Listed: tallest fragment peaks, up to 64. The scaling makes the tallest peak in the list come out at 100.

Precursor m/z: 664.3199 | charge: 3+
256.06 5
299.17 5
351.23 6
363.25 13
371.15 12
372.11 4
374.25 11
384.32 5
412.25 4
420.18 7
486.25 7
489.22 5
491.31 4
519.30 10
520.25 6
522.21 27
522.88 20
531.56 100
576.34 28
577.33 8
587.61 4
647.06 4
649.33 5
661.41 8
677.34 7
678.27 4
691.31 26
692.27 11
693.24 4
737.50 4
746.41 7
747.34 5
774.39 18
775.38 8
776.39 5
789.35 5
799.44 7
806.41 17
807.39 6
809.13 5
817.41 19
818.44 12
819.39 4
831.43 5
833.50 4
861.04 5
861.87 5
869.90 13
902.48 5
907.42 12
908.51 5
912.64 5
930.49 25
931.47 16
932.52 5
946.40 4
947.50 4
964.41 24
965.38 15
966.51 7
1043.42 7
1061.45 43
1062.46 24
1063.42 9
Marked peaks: y(3) at 374.25, y(4) at 489.22, y(5) at 576.34, y(6) at 691.31, y(7) at 806.41, y(8) at 907.42, y(9) at 964.41, y(10) at 1061.45, y(10)(2+) at 531.56, y(18)(2+) at 869.90, b(4) at 351.23, b(6) at 519.30, b(10) at 817.41, b(11) at 930.49, y(7)-NH3 at 789.35, y(10)-H2O at 1043.42, y(10)-H2O(2+) at 522.21, b(10)-H2O at 799.44, a(6) at 491.31, y(5)+i at 577.33, y(6)+i at 692.27, y(7)+i at 807.39, b(10)+i at 818.44, y(8)+i at 908.51, b(11)+i at 931.47, y(9)+i at 965.38, y(10)+i at 1062.46
Top candidate: VGPPPAPSGGLPGTDN[Deamidated]SDQAR
Assignment confidence: 0.98
Molecular formula: C83H131N25O32 | Error: -0.7 ppm | Intensity explained: 67% | Bond coverage: 12 of 20

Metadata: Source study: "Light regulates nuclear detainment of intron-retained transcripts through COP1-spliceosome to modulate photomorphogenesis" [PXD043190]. Sample species: Arabidopsis thaliana. Recorded for this sample: genotype: DCS5 overexpression (YFP tag); treatment: immunoprecipitation bait DCS5 (YFP tag). Peptides were produced with trypsin as the protease. Note that the data were acquired on Orbitrap Fusion with HCD fragmentation. Expect fragment mass errors of up to 0.5 m/z.